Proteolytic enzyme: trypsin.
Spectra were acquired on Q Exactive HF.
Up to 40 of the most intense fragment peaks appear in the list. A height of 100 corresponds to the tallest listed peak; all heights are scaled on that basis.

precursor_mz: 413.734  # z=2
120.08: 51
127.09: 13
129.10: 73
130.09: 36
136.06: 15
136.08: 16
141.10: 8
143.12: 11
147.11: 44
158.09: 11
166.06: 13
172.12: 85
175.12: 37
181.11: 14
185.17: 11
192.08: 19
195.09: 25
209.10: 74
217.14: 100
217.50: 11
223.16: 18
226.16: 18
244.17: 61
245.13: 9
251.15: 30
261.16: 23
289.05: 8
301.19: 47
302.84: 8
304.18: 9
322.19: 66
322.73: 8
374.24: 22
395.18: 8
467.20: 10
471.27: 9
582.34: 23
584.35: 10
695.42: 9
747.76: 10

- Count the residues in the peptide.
  A total of 7 residues.

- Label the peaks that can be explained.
  217.14 [a(2)] | 129.10 [y(1)-18] | 322.19 [internal IAH] | 147.11 [y(1)] | 130.09 [y(1)-17] | 582.34 [y(5)] | 261.16 [y(2)] | 374.24 [y(3)] | 245.13 [b(2)] | 695.42 [y(6)]

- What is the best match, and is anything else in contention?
  MIAHLNK
Conf.: very likely, 95%

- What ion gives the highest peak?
  The identity of the m/z 217.14 peak is a(2): the first 2 residues (MI), charge 1+, minus CO.

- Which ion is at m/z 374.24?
  The m/z 374.24 peak is y(3), meaning the last 3 residues (LNK), charge 1+.

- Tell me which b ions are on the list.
  b2.